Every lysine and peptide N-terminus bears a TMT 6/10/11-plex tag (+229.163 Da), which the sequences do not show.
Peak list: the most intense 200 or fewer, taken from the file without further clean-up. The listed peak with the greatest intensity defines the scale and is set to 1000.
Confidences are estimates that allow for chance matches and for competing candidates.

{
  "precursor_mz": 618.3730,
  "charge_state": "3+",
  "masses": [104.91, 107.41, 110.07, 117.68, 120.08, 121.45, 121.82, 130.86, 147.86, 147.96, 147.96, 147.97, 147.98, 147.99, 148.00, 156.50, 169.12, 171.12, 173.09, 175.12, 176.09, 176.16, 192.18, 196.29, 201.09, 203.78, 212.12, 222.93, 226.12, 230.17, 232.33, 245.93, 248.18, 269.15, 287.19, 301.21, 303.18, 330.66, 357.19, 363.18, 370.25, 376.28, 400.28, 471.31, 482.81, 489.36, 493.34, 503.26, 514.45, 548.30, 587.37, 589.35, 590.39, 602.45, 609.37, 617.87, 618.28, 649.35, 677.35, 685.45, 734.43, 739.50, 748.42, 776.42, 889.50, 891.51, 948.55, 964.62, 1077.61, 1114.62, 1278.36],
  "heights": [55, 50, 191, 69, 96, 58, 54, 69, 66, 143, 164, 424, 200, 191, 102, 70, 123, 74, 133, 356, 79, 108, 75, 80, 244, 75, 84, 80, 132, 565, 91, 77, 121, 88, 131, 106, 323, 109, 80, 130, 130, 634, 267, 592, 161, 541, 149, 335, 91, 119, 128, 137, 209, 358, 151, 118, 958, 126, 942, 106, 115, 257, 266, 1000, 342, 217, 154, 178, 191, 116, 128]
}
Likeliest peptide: GFNEVIPQHLLK (secure)
Modifications: only the fixed ones
Monoisotopic mass: 1852.0976 Da
Error: -0.3 ppm
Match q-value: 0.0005
Protein's organism: Canis lupus
Precursor neutral mass: 1852.097 Da
Order taken from the database: F2-N3, P7-Q8
Ions assigned: 376.28 [y1] | 489.36 [y2] | 602.45 [y3] | 739.50 [y4] | 370.25 [y4²⁺] | 964.62 [y6] | 482.81 [y6²⁺] | 287.19 [b1] | 548.30 [b3] | 677.35 [b4] | 776.42 [b5] | 889.50 [b6] | 649.35 [a4] | 748.42 [a5] | 363.18 [internal-PQH] | 110.07 [immonium H] | 120.08 [immonium F] | 230.17 [tag ion]

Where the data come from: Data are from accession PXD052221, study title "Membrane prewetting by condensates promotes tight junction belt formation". Origin (species): Canis lupus familiaris. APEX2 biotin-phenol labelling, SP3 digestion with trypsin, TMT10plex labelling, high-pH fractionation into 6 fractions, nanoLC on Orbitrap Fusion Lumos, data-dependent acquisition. Experimental condition: strain: MDCK-II. The digestion used trypsin. The spectra were recorded on Orbitrap Fusion Lumos.